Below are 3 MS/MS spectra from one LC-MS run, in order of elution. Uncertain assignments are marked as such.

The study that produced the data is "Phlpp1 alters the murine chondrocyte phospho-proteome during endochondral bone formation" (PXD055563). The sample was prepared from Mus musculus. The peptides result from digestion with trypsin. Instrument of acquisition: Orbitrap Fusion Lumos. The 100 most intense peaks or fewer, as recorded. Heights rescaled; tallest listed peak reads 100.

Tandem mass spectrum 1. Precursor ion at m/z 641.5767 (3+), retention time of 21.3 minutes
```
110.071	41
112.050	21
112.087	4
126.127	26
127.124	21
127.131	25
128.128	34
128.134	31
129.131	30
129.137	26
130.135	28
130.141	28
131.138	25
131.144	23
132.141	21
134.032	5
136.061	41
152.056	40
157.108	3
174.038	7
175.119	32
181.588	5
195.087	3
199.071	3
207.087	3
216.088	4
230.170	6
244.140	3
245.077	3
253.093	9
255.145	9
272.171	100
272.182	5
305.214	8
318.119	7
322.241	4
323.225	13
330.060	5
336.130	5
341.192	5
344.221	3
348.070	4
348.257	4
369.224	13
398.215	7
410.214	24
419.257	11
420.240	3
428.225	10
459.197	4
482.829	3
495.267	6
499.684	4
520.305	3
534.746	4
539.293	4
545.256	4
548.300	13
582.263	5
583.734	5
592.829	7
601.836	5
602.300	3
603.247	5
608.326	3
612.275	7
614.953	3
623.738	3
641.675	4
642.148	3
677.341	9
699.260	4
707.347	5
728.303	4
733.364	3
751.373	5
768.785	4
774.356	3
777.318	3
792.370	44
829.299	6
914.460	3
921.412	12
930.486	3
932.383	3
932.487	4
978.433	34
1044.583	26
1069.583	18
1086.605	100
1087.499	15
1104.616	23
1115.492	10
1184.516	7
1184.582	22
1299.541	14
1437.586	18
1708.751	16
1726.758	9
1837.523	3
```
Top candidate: [TMTpro]-NTEGSY[Phospho]QC[Carbamidomethyl]S[Phospho]C[Carbamidomethyl]PR, probability 55%; else [TMTpro]-NTEGS[Phospho]YQC[Carbamidomethyl]S[Phospho]C[Carbamidomethyl]PR, probability 20%; else [TMTpro]-NTEGS[Phospho]Y[Phospho]QC[Carbamidomethyl]SC[Carbamidomethyl]PR, probability 5%; else anything else, probability 20%
Protein's organism: Mus musculus
What each peak is (best match): y(1) 175.119; y(2) 272.171; b(1) 419.257; b(2) 520.305; y(1)-H2O 157.108; y(2)-NH3 255.145; imm(R-NH3) 112.087; cleaved tag 305.214; tag reporter 126.127; tag reporter 127.124; tag reporter 127.131; tag reporter 128.128; tag reporter 128.134; tag reporter 129.131; tag reporter 129.137; tag reporter 130.135; tag reporter 130.141; tag reporter 131.138; tag reporter 131.144; tag reporter 132.141

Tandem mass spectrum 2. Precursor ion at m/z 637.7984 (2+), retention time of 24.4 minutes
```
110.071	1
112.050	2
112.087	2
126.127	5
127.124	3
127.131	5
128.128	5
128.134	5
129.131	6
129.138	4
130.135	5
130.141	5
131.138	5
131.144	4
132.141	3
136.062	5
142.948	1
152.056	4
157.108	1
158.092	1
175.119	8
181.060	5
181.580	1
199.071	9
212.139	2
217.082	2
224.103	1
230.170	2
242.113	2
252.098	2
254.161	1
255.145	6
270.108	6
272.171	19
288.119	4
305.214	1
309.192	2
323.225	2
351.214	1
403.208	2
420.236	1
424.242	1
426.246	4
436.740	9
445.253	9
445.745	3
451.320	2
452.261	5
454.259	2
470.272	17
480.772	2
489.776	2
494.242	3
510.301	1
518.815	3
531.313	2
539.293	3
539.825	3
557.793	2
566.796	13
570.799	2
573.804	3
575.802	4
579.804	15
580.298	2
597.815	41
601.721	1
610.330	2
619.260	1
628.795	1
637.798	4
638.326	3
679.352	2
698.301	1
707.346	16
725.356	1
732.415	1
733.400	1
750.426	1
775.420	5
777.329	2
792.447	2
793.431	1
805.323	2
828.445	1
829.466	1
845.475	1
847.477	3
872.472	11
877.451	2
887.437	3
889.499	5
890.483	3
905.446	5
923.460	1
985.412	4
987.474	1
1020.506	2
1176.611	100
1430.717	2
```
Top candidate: [Acetyl]-SSAPPRS[Phospho]PTPR, probability 98%
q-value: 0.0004
Protein's organism: Mus musculus
What each peak is: y(1) 175.119; y(2) 272.171; y(4) 470.272; y(8) 987.474; y(8)++ 494.242; b(2) 217.082; b(3) 288.119; b(7) 805.323; y(1)-H2O 157.108; y(1)-NH3 158.092; y(2)-H2O 254.161; y(2)-NH3 255.145; y(4)-H2O 452.261; y(5)-H3PO4 539.293; y(5)-H2O 619.260; y(7)-H3PO4 792.447; y(8)-H3PO4 889.499; y(8)-H3PO4++ 445.253; y(9)-H3PO4++ 480.772; b(2)-H2O 199.071; b(3)-H2O 270.108; b(7)-H3PO4 707.346; b(9)-H3PO4 905.446; b(9)-H2O 985.412; a(7) 777.329; precursor-H2O++ 628.795; precursor++ 637.798; int PPR 351.214; imm(R-NH3) 112.087; tag reporter 126.127; tag reporter 127.124; tag reporter 127.131; tag reporter 128.128; tag reporter 128.134; tag reporter 129.131; tag reporter 129.138; tag reporter 130.135; tag reporter 130.141; tag reporter 131.138; tag reporter 131.144; tag reporter 132.141

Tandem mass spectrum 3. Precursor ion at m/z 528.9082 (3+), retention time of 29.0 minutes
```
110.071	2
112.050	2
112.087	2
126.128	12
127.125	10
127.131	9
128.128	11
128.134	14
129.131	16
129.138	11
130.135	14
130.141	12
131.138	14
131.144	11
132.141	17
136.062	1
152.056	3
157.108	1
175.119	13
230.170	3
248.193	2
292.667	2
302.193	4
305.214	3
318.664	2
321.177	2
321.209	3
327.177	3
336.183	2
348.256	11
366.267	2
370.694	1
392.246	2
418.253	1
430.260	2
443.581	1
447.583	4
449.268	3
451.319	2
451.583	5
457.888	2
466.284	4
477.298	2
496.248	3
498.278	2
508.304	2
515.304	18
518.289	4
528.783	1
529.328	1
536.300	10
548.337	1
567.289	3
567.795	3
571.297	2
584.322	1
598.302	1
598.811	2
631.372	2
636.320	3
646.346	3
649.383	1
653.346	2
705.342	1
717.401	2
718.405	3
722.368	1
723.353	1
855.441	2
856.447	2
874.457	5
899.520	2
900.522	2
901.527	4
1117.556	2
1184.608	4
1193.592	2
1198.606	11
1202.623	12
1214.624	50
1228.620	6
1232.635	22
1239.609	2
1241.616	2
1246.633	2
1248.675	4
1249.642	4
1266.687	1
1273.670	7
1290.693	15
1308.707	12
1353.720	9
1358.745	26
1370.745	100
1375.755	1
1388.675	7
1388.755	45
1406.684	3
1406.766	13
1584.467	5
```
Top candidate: [TMTpro]-SGSIS[Phospho]SS[Phospho]PSRR, probability 80%; else [TMTpro]-SGSISS[Phospho]S[Phospho]PSRR, probability 5%
Protein's organism: Mus musculus
What each peak is (best match): y(1) 175.119; y(3) 418.253; y(4) 515.304; b(1) 392.246; b(2) 449.268; b(3) 536.300; b(4) 649.383; y(1)-H2O 157.108; y(4)-NH3 498.278; y(5)-H3PO4 584.322; y(5)-H3PO4++ 292.667; y(6)-H3PO4++ 336.183; b(3)-H2O 518.289; b(4)-H2O 631.372; b(5)-H3PO4 718.405; a(3) 508.304; precursor-H3PO4+++ 496.248; imm(R-NH3) 112.087; cleaved tag 305.214; tag reporter 126.128; tag reporter 127.125; tag reporter 127.131; tag reporter 128.128; tag reporter 128.134; tag reporter 129.131; tag reporter 129.138; tag reporter 130.135; tag reporter 130.141; tag reporter 131.138; tag reporter 131.144; tag reporter 132.141